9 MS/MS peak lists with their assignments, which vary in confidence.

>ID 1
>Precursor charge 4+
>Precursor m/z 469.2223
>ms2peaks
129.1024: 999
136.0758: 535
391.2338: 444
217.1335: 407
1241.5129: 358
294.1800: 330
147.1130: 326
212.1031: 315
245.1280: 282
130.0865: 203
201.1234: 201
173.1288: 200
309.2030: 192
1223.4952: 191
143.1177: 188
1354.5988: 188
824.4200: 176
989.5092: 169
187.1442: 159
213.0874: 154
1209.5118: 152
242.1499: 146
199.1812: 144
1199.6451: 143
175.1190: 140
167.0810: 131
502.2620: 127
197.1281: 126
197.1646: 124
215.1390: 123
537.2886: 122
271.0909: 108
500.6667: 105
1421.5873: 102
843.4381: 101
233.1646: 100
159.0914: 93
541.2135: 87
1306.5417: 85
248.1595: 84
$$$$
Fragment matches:
| m/z | ion |
|---|---|
| 129.1024 | y_1-H2O |
| 130.0865 | y_1-NH3 |
| 147.1130 | y_1 |
| 294.1800 | y_2 |
| 391.2338 | y_3 |
| 502.2620 | y_4-H2O |
| 1209.5118 | y_9 |
| 1223.4952 | b_10-H2O |
| 1241.5129 | b_10 |
| 1354.5988 | b_11 |
| 1421.5873 | y_11 |
Suggested sequence: KIPNPDFFEDLEPFK with a calcium ion in place of two protons (+37.947 Da) (unlocalised) (fairly confident)

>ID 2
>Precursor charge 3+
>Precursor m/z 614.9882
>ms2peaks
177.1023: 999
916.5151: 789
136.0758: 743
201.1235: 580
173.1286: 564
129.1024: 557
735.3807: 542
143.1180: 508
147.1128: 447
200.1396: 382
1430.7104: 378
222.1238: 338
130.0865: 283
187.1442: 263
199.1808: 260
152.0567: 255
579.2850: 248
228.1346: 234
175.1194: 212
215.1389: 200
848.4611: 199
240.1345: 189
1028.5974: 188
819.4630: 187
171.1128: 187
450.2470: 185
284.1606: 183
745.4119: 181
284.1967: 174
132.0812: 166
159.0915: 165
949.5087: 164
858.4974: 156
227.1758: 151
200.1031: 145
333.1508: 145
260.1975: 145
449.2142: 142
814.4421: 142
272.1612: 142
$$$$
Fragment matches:
| m/z | ion |
|---|---|
| 175.1194 | y_1 |
| 177.1023 | a_1 |
| 272.1612 | TIG internal |
| 333.1508 | b_2 |
| 449.2142 | PVHD internal |
| 450.2470 | y_4 |
| 579.2850 | y_5 |
| 735.3807 | y_7 |
| 848.4611 | y_8 |
| 949.5087 | y_9 |
Suggested sequence: [Carbamidomethyl]-FQPVHDLTIGVEFGAR (tentative)

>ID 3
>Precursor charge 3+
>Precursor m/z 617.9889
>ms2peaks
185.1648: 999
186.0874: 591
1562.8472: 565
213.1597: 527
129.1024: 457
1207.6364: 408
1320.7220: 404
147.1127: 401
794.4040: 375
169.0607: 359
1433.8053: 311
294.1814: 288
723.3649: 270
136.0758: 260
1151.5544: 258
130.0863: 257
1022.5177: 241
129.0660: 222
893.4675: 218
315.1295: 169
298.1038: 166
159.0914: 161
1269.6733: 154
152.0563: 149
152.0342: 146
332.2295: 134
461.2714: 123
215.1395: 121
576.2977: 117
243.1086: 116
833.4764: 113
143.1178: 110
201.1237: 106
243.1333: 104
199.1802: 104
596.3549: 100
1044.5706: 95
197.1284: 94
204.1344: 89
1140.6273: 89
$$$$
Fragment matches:
| m/z | ion |
|---|---|
| 129.1024 | y_1-H2O |
| 130.0863 | y_1-NH3 |
| 147.1127 | y_1 |
| 185.1648 | a_2 |
| 213.1597 | b_2 |
| 243.1086 | GAN internal |
| 332.2295 | y_2 |
| 461.2714 | y_3 |
| 576.2977 | y_4 |
| 723.3649 | y_5 |
| 794.4040 | y_6 |
| 893.4675 | y_7 |
| 1022.5177 | y_8 |
| 1151.5544 | y_9 |
Suggested sequence: VLVGANFEEVAFDEK[Carbamidomethyl]K (leaning)

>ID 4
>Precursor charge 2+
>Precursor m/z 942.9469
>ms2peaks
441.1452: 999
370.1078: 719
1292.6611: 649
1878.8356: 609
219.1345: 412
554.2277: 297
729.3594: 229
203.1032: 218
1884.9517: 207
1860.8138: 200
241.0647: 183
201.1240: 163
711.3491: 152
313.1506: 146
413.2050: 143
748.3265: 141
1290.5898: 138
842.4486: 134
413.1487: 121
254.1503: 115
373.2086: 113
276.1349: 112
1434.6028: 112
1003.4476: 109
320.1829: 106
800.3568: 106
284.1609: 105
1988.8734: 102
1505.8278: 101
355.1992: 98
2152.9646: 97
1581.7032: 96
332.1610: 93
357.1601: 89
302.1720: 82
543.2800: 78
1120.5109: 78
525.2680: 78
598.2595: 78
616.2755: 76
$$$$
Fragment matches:
| m/z | ion |
|---|---|
| 201.1240 | b_2 |
| 219.1345 | y_2 |
| 254.1503 | b_3-H2O |
| 276.1349 | FGA internal |
| 302.1720 | y_3-H2O |
| 320.1829 | y_3 |
| 355.1992 | b_4-H2O |
| 373.2086 | b_4 |
| 543.2800 | b_6-H2O |
| 729.3594 | b_7-H2O |
| 842.4486 | b_8-H2O |
| 1120.5109 | y_11-H2O |
| 1290.5898 | b_12 |
Suggested sequence: LSATSTWLEDEGFGATTV (fairly confident)

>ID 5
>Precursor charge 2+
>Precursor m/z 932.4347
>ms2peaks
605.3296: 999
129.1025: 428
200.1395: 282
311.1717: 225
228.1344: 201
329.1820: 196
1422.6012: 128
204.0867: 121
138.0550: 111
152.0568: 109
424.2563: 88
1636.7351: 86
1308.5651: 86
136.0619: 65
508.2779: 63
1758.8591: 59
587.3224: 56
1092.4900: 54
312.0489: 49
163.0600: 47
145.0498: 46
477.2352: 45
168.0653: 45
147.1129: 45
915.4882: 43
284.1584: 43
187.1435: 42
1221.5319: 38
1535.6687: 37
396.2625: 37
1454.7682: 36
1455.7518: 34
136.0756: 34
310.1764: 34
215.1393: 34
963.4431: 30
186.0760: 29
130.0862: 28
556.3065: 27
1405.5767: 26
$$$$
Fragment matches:
| m/z | ion |
|---|---|
| 129.1025 | a_1 |
| 130.0862 | y_1-NH3 |
| 136.0756 | imm Y |
| 147.1129 | y_1 |
| 187.1435 | TL-CO internal |
| 200.1395 | a_2 |
| 215.1393 | TL internal |
| 228.1344 | b_2 |
| 310.1764 | y_2 |
| 311.1717 | b_3-H2O |
| 329.1820 | b_3 |
| 424.2563 | b_4-H2O |
| 508.2779 | y_4 |
| 556.3065 | b_5 |
| 587.3224 | y_5-H2O |
| 605.3296 | y_5 |
| 963.4431 | y_8 |
| 1092.4900 | y_9 |
| 1221.5319 | y_10 |
| 1308.5651 | y_11 |
| 1405.5767 | y_12-NH3 |
| 1422.6012 | y_12 |
| 1636.7351 | y_14 |
Suggested sequence: [Carbamidomethyl]-VATLNSEEENDPPTYK (leaning)

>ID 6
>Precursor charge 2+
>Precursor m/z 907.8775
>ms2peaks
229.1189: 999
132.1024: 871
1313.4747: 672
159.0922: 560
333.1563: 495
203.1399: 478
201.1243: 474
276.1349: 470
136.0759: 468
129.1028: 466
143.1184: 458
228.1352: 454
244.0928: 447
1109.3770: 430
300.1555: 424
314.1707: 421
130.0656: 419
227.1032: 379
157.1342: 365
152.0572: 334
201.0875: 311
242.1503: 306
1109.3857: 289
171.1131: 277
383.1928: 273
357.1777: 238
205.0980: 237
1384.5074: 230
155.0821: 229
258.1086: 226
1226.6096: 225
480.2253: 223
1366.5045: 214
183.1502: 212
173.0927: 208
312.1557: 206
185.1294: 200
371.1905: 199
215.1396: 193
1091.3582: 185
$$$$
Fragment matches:
| m/z | ion |
|---|---|
| 132.1024 | y_1 |
| 159.0922 | imm W |
| 185.1294 | y_2-H2O |
| 203.1399 | y_2 |
| 228.1352 | GAV internal |
| 244.0928 | b_2 |
| 276.1349 | AFG internal |
| 300.1555 | AVE internal |
| 314.1707 | y_3-H2O |
| 357.1777 | GAVE internal |
| 371.1905 | AVEA internal |
| 1091.3582 | b_10-H2O |
| 1109.3770 | b_10 |
| 1313.4747 | b_12 |
| 1366.5045 | b_13-H2O |
| 1384.5074 | b_13 |
Suggested sequence: DQGSC[Carbamidomethyl]GSC[Carbamidomethyl]WAFGAVEAI (fairly confident)

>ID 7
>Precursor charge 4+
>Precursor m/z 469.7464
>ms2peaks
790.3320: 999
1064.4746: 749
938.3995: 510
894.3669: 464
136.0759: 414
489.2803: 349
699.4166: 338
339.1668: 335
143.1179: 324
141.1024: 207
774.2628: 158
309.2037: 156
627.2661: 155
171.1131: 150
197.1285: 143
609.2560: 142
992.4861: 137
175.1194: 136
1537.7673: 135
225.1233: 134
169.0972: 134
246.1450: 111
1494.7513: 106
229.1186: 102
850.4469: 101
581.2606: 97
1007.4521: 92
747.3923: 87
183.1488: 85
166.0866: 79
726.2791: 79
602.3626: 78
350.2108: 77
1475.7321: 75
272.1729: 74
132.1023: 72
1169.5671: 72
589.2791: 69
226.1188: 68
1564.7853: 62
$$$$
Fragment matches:
| m/z | ion |
|---|---|
| 143.1179 | a_2 |
| 171.1131 | b_2 |
| 175.1194 | y_1 |
| 226.1188 | PAG internal |
| 350.2108 | y_6++ |
| 489.2803 | y_4 |
| 602.3626 | y_5 |
| 699.4166 | y_6 |
| 1064.4746 | b_11 |
| 1537.7673 | y_14 |
Suggested sequence: VAPAPAGVFTDIPISNIR + a calcium ion in place of two protons (+37.947 Da) (site open) (tentative)

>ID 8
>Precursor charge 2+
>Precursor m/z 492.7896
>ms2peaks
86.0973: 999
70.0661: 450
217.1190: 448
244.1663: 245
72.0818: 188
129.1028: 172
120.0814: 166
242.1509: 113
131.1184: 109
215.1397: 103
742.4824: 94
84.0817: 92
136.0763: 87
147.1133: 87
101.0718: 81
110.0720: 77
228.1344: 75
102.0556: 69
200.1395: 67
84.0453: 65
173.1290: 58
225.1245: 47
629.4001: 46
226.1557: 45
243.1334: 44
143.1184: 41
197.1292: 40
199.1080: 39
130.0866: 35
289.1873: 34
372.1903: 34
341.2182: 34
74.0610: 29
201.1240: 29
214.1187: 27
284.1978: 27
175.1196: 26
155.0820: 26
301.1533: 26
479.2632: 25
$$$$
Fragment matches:
| m/z | ion |
|---|---|
| 70.0661 | imm P |
| 72.0818 | imm V |
| 74.0610 | imm T |
| 84.0453 | imm Q-NH3 |
| 86.0973 | imm L/I |
| 101.0718 | imm Q |
| 102.0556 | y_1-H2O |
| 155.0820 | b_2-H2O |
| 199.1080 | y_2-H2O |
| 217.1190 | y_2 |
| 284.1978 | ALV internal |
| 301.1533 | b_3 |
| 372.1903 | b_4 |
Suggested sequence: ATQALVLAPT (doubtful)

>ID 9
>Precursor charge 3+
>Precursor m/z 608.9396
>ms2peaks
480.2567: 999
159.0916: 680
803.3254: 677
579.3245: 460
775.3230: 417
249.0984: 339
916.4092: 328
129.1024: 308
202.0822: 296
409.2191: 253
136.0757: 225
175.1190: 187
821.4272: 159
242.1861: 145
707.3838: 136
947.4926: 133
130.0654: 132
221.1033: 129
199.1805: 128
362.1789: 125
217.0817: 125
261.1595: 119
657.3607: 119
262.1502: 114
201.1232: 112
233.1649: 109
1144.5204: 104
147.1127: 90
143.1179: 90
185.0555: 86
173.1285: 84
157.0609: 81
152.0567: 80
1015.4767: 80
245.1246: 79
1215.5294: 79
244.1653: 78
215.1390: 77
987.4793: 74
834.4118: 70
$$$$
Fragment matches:
| m/z | ion |
|---|---|
| 159.0916 | imm W |
| 175.1190 | y_1 |
| 185.0555 | b_2-NH3 |
| 202.0822 | b_2 |
| 245.1246 | y_2-NH3 |
| 262.1502 | y_2 |
| 409.2191 | y_3 |
| 480.2567 | y_4 |
| 579.3245 | y_5 |
| 707.3838 | y_6 |
| 821.4272 | y_7 |
Suggested sequence: SNWWDNNSNQVAFSR (confident)

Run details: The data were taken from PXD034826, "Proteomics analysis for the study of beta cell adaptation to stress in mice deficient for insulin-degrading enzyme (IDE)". The sample was prepared from Mus musculus. The peptides result from digestion with trypsin. Mass spectrometer used: timsTOF. Note that fragments of known charge are reported as if singly charged.